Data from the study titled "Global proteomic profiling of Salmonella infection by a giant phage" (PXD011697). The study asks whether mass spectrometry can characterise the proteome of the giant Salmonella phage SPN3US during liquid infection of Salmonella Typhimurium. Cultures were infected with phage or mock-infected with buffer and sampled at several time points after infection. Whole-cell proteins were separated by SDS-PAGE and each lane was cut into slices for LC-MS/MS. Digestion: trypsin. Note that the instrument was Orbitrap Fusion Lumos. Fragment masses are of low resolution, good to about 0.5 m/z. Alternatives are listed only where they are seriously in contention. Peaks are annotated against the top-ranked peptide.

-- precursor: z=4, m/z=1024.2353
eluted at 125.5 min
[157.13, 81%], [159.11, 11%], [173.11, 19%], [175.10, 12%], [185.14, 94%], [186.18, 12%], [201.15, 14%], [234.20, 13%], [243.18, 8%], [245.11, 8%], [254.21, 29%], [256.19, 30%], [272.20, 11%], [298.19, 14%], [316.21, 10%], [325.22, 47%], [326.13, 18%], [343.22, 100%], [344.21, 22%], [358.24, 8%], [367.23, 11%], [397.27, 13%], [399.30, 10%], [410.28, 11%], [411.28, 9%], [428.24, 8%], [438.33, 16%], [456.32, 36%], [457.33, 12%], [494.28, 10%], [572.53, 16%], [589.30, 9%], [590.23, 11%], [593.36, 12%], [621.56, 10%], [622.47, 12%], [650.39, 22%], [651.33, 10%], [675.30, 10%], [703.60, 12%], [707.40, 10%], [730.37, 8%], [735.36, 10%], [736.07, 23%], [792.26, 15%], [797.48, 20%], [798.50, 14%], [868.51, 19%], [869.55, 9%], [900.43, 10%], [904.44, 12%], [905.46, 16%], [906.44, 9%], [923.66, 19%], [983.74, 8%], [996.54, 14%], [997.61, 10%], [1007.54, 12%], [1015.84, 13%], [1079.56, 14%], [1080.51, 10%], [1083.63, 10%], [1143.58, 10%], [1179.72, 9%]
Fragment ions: 175.10: y1 +R, 593.36: y5, 650.39: y6 +G, 797.48: y7 +F, 399.30: y7++, 868.51: y8 +A, 996.54: y9 +Q, 1143.58: y10 +M(ox), 572.53: y10++, 735.36: y14++, 1179.72: y22++, 185.14: b2 +AL, 256.19: b3 +A, 157.13: a2 or y1-H2O, 325.22: y3-H2O or b4-H2O, 343.22: y3 or b4, 438.33: b5-H2O or y4-H2O, 456.32: y4 or b5, 651.33: y6 iso1, 869.55: y8 iso1, 997.61: y9 iso1
Candidate sequences:
  ALASIEDFNDAFGTHFSDEEVDTIGGLVM(ox)QAFGHLPAR 90%
Theoretical neutral mass: 4092.9164 Da
Explained intensity: 52%
Backbone bonds with an ion: 11 of 37
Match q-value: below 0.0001
Neutral mass: 4092.912 Da